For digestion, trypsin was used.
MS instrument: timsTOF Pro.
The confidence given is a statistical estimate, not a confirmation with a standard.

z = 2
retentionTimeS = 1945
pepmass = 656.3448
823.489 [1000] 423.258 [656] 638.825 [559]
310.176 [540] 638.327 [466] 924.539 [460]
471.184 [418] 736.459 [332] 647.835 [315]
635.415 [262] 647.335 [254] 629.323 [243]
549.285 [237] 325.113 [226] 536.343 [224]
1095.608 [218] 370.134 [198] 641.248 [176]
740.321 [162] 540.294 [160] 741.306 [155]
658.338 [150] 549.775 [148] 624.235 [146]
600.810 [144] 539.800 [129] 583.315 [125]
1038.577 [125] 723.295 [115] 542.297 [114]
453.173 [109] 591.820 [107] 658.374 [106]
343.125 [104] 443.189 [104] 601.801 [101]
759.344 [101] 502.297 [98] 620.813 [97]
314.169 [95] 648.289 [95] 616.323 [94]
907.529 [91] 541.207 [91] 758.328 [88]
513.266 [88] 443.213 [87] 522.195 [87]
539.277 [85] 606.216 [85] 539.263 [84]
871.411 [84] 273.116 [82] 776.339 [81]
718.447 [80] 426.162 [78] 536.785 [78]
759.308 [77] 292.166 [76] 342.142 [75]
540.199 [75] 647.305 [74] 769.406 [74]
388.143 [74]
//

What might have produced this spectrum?
ESGNTSTVIIYK
Assignment confidence: 0.99

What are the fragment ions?
292.166 (y2-H2O), 310.176 (y2), 370.134 (b4-H2O), 388.143 (b4), 423.258 (y3), 471.184 (b5-H2O), 536.343 (y4), 591.820 (y11 2+), 635.415 (y5), 647.335 (parent-H2O 2+), 647.835 (parent-NH3 2+), 718.447 (y6-H2O), 736.459 (y6), 758.328 (b8-H2O), 759.308 (b8-NH3), 776.339 (b8), 823.489 (y7), 871.411 (b9-H2O), 924.539 (y8), 1038.577 (y9), 1095.608 (y10)